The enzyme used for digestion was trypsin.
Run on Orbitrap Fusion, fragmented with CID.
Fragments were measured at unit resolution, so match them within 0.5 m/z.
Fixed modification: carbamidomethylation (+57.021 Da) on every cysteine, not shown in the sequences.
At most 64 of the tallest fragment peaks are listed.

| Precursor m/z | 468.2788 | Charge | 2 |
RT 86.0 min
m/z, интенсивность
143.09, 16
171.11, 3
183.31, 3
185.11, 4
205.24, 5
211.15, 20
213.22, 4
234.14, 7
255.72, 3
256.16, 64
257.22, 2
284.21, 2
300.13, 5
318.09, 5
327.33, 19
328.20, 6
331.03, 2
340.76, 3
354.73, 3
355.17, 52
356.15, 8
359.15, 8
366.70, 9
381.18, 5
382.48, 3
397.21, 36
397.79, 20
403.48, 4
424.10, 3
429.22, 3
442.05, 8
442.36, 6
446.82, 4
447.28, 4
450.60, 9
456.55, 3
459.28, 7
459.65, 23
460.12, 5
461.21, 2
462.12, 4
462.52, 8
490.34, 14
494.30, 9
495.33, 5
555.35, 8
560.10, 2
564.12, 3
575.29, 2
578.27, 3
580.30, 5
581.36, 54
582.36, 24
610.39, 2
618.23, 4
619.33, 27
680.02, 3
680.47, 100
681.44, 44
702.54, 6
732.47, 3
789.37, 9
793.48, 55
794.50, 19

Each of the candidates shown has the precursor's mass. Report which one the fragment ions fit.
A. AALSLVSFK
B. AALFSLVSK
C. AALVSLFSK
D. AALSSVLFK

Choice C, AALVSLFSK.

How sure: 0.99
Fragment matches:
234.14 → y(2)
381.18 → y(3)
494.30 → y(4)
581.36 → y(5)
680.47 → y(6)
793.48 → y(7)
397.21 → y(7)^2+
143.09 → b(2)
256.16 → b(3)
355.17 → b(4)
442.36 → b(5)
555.35 → b(6)
702.54 → b(7)
789.37 → b(8)
356.15 → b(4) iso1
582.36 → y(5) iso1
681.44 → y(6) iso1
794.50 → y(7) iso1